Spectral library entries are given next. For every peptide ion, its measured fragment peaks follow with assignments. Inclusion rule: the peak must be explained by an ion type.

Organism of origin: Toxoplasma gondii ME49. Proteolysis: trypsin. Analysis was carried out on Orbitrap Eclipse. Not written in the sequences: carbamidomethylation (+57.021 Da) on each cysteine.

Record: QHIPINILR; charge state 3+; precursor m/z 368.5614
86.10/1000 "L/I immonium"
379.21/519 "b3"
515.33/490 "y4"
175.12/463 "y1"
249.10/390 "b2-NH3"
288.20/282 "y2"
266.12/245 "b2"
498.30/217 "y4-NH3"
401.29/185 "y3"
362.18/175 "b3-NH3"
110.07/169 "H immonium"
271.18/168 "y2-NH3"
248.11/167 "b2-H2O"
361.20/151 "b3-H2O"
200.14/138 "int IN-CO"
183.15/123 "int IP-CO"
158.09/113 "y1-NH3"
228.13/82 "int IN"
87.06/78 "N immonium"
251.15/66 "int HI"
84.04/53 "Q-NH3 immonium"
112.09/48 "R-NH3 immonium"
211.14/45 "int IP"
476.26/41 "b4"
223.16/37 "int HI-CO"
611.39/35 "y5-NH3"
101.07/34 "a1"
Estimated confidence: firm, 99%

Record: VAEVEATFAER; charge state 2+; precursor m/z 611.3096
823.40/1000 "y7"
922.46/643 "y8"
694.35/522 "y6"
1051.51/520 "y9"
171.11/472 "b2"
300.16/437 "b3"
623.32/321 "y5"
143.12/308 "a2"
1122.54/306 "y10"
201.09/186 "int AE"
175.12/168 "y1"
522.27/160 "y4"
805.39/111 "y7-H2O"
201.12/111 "int EV-CO"
1033.49/104 "y9-H2O"
120.08/95 "F immonium"
229.12/92 "int EV"
173.09/79 "int AT"
375.20/61 "y3"
102.06/57 "E immonium"
304.16/45 "y2"
Estimated confidence: firm, 99%

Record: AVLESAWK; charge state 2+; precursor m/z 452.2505
143.12/1000 "a2"
733.39/759 "y6"
86.10/475 "L/I immonium"
491.26/321 "y4"
171.11/309 "b2"
333.19/292 "y2"
620.31/291 "y5"
159.09/139 "W immonium"
147.11/103 "y1"
215.14/90 "int LE-CO"
602.29/84 "y5-H2O"
404.23/74 "y3"
129.10/74 "y1-H2O"
243.13/71 "int LE"
401.20/70 "int LESA"
84.08/55 "K-NH3 immonium"
288.12/55 "int ESA"
185.16/52 "int VL-CO"
159.08/51 "int SA"
130.09/48 "y1-NH3"
312.16/40 "int LES-H2O"
270.11/40 "int ESA-H2O"
330.17/39 "int LES"
316.17/39 "y2-NH3"
345.15/32 "int SAW"
102.05/30 "E immonium"
715.38/29 "y6-H2O"
832.45/28 "y7"
315.18/27 "y2-H2O"
474.20/26 "int ESAW"
367.20/24 "y6++"
213.16/23 "int VL"
284.20/23 "b3"
258.12/20 "int AW"
84.04/17 "E-H2O immonium"
141.07/17 "int SA-H2O"
Estimated confidence: firm, 99%

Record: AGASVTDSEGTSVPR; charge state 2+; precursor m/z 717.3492
1048.49/1000 "y10"
947.45/342 "y9"
832.42/282 "y8"
1147.56/192 "y11"
616.34/160 "y6"
272.17/152 "y2"
269.12/143 "b4-H2O"
1234.59/101 "y12"
745.39/96 "y7"
368.19/83 "b5-H2O"
287.14/80 "b4"
1030.48/76 "y10-H2O"
708.35/69 "precursor-H2O++"
200.10/67 "b3"
159.11/44 "int SV-CO"
559.32/43 "y5"
175.12/40 "y1"
187.11/39 "int SV"
458.27/38 "y4"
129.07/34 "b2"
469.24/30 "b6-H2O"
255.15/27 "y2-NH3"
315.17/26 "int GASV"
371.24/25 "y3"
259.14/23 "a4"
Estimated confidence: firm, 99%

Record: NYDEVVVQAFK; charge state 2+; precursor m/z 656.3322
250.12/1000 "a2"
1034.55/900 "y9"
691.41/562 "y6"
136.08/451 "Y immonium"
592.35/392 "y5"
790.48/343 "y7"
278.11/332 "b2"
919.52/328 "y8"
493.28/257 "y4"
365.22/227 "y3"
443.21/191 "int DEVV"
344.15/189 "int DEV"
294.18/161 "y2"
393.14/157 "b3"
245.08/151 "int DE"
476.25/143 "y4-NH3"
522.18/143 "b4"
261.09/140 "b2-NH3"
147.11/132 "y1"
398.24/104 "int VVQA"
327.20/99 "int VVQ"
376.11/96 "b3-NH3"
475.27/94 "y4-H2O"
299.17/88 "int VQA"
279.10/87 "int YD"
901.51/85 "y8-H2O"
129.10/85 "y1-H2O"
88.04/79 "D immonium"
120.08/78 "F immonium"
251.10/75 "int YD-CO"
228.13/73 "int VQ"
408.14/72 "int YDE"
130.09/53 "y1-NH3"
201.12/50 "int EV-CO"
347.17/49 "int QAF"
505.16/47 "b4-NH3"
229.12/45 "int EV"
200.10/44 "int QA"
446.24/40 "int VQAF"
Estimated confidence: firm, 99%

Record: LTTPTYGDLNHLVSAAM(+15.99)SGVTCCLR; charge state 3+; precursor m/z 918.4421
1219.57/1000 "y22++"
952.44/886 "y8"
1328.58/833 "y12"
197.13/708 "b2-H2O"
709.32/683 "y5"
1187.57/648 "y22-CH4SO++"
865.41/648 "y7"
298.18/553 "b3-H2O"
1264.58/509 "y12-CH4SO"
1170.51/482 "y10"
1099.47/441 "y9"
1427.64/437 "y13"
1363.65/378 "y13-CH4SO"
1120.52/371 "y20++"
1038.99/349 "y19++"
1270.59/325 "y23++ isotope"
215.14/292 "b2"
1035.47/292 "y9-CH4SO"
187.14/274 "a2"
1241.54/269 "y11"
1106.51/253 "y10-CH4SO"
199.11/249 "int TP"
813.39/222 "y22+++"
808.38/213 "y6"
171.11/198 "int TP-CO"
1211.05/198 "y22-NH3++"
608.27/188 "y4"
1177.55/188 "y11-CH4SO"
175.12/187 "y1"
448.24/179 "y3"
1540.73/161 "y14"
110.07/161 "H immonium"
1270.09/155 "y23++"
1088.51/139 "y20-CH4SO++"
1476.73/131 "y14-CH4SO"
1261.59/130 "y23-NH3++"
1238.09/125 "y23-CH4SO++"
181.10/120 "int TP-H2O"
136.08/120 "Y immonium"
Estimated confidence: firm, 99%